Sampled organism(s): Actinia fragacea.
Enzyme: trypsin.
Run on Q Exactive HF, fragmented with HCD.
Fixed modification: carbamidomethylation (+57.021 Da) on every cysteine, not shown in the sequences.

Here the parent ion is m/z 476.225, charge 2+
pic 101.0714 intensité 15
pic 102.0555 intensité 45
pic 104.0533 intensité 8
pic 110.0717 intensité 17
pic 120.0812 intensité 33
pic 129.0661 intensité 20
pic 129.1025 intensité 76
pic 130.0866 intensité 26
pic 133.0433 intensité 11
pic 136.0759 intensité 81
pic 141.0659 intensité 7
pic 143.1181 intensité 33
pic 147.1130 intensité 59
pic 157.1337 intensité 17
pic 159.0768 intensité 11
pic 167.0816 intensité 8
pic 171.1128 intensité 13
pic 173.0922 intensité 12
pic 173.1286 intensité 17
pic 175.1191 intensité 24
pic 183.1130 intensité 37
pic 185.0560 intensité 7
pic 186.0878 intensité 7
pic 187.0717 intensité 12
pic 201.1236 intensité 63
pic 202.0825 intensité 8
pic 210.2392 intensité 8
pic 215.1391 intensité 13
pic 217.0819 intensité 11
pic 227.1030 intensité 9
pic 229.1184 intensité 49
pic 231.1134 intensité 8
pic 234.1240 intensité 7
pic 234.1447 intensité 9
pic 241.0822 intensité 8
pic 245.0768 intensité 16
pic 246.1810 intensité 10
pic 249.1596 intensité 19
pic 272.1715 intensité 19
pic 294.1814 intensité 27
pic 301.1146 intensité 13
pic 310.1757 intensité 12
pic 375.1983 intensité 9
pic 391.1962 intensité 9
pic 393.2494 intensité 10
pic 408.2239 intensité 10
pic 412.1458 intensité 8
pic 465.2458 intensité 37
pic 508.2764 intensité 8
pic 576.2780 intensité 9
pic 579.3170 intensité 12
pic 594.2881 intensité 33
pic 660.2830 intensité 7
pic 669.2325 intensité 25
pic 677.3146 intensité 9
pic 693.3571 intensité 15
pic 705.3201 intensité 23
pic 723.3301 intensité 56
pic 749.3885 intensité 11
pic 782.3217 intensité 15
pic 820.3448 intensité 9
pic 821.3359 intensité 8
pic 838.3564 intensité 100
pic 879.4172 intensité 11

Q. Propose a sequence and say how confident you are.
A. LDEEGNFK
P(correct): 99%

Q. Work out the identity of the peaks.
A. 838.3564 is y7 | 129.1025 is y1-H2O | 201.1236 is a2 | 147.1130 is y1 | 723.3301 is y6 | 229.1184 is b2 | 102.0555 is imm(E) | 465.2458 is y4 | 120.0812 is imm(F) | 594.2881 is y5 | 294.1814 is y2 | 130.0866 is y1-NH3 | 705.3201 is y6-H2O | 245.0768 is internal DE | 301.1146 is internal EGN | 187.0717 is internal EG | 159.0768 is internal EG-CO | 217.0819 is internal DE-CO | 408.2239 is y3 | 576.2780 is y5-H2O | 820.3448 is y7-H2O | 391.1962 is y3-NH3 | 821.3359 is y7-NH3

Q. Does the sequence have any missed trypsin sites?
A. Missed cleavages: none.

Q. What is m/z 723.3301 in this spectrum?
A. m/z 723.3301 corresponds to y6, i.e. the last 6 residues (EEGNFK), charge 1+.

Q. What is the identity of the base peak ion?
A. Identity of m/z 838.3564: y7 - the last 7 residues (DEEGNFK), charge 1+.